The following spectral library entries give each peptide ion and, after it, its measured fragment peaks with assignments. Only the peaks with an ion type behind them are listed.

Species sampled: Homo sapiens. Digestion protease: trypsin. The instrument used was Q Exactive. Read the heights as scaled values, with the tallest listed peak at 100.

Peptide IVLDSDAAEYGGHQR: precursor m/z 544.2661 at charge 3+
175.119	23	y1
185.165	86	a2
201.123	10	LD-CO internal
203.066	7	DS internal
213.159	36	b2
229.118	14	LD internal
266.125	8	HQ internal
274.102	10	SDA internal
300.083	6	DSD-H2O internal
318.093	10	DSD internal
345.138	5	SDAA internal
389.129	14	DSDA internal
497.258	9	y4
554.279	60	y5
717.344	100	y6
846.385	80	y7
917.422	79	y8
988.459	50	y9
1103.484	20	y10
1190.516	49	y11
1305.542	26	y12
1401.611	7	y13-NH3
1418.629	32	y13
1499.688	7	y14-H2O
Conf.: very high

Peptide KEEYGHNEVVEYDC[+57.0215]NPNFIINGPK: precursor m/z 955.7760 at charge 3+
212.102	3	NP internal
229.118	3	EV internal
275.078	2	C[+57.0215]N internal
301.186	5	y3
343.161	2	NEV internal
359.172	3	PNF internal
415.229	11	y4
472.254	2	PNFI internal
528.313	12	y5
534.740	2	b9-H2O(2+)
535.233	2	b9-NH3(2+)
641.397	9	y6
744.332	6	b6
788.466	12	y7
876.862	2	b14(2+)
902.513	9	y8
933.884	7	b15(2+)
959.421	3	a8
987.414	28	b8
999.561	100	y9
1058.489	12	a9
1086.483	41	b9
1096.577	3	y10-NH3
1157.560	2	a10
1168.526	5	b10-NH3
1185.552	35	b10
1256.603	3	y11-NH3
1273.622	5	y11
1274.633	7	y11 M+1
1314.593	36	b11
1371.640	4	y12-NH3
1388.653	15	y12
1477.654	10	b12
1551.732	4	y13
1592.680	20	b13
1680.766	3	y14
1866.762	3	b15
Conf.: very high

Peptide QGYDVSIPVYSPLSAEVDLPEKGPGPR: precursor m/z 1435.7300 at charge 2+
336.119	3	GYD internal
349.150	2	b3
360.192	3	PVY internal
426.245	3	y4
435.188	3	GYDV internal
446.168	1	b4-H2O
447.151	12	b4-NH3
447.223	3	PVYS internal
464.178	9	b4
483.266	7	y5
546.220	11	b5-NH3
563.244	3	b5
611.363	8	y6
632.265	5	b6-H2O
633.253	6	b6-NH3
650.276	5	b6
745.349	13	b7-H2O
763.356	9	b7
837.457	24	y8
950.541	43	y9
1065.571	6	y10
1164.638	5	y11
1191.559	2	b11-H2O
1204.150	6	y23(2+)
1293.676	7	y12
1364.726	4	y13
1451.749	11	y14
1661.883	47	y16
1748.915	24	y17
1911.977	15	y18
2091.095	2	y20-NH3
2108.107	100	y20
2870.448	69	parent
Conf.: very high

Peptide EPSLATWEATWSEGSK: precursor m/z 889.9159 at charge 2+
147.113	5	y1
159.092	8	immonium W
173.128	14	SL-CO internal
199.108	6	a2
201.123	7	SL internal
209.092	6	b2-H2O
291.166	12	y3
296.124	21	b3-H2O
409.208	40	b4-H2O
420.210	9	y4
480.246	26	b5-H2O
498.258	6	b5
507.241	30	y5
581.292	21	b6-H2O
599.299	4	b6
693.320	24	y6
767.378	7	b7-H2O
794.370	27	y7
865.404	52	y8
976.444	11	y9-H2O
994.449	62	y9
1180.527	71	y10
1281.575	100	y11
1334.604	12	y12-H2O
1352.612	63	y12
1465.704	6	y13
Conf.: very high